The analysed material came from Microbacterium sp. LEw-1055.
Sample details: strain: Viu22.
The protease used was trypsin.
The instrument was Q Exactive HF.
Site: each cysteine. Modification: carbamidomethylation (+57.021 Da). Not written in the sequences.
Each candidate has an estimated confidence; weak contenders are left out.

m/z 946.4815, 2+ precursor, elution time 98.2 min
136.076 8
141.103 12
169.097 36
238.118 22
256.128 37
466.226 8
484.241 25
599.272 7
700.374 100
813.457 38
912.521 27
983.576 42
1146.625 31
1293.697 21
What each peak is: 700.37 y8; 813.46 y9; 912.52 y10; 1146.63 y12; 1293.70 y13; 169.10 b2; 256.13 b3; 484.24 b5; 599.27 b6; 238.12 b3-H2O; 466.23 b5-H2O; 141.10 a2; 136.08 immonium Y
Call: PASLDDFYAVIPAGGVGSR (confident)
Elemental formula: C85H130N22O27
Calculated monoisotopic mass: 1890.9476 Da
Explained intensity: 90%
Cleavages seen: 8 of 18
Termini: one end was not made by the enzyme
Order not shown by the fragments: P1-A2, L4-D5, Y8-A9, P12-R19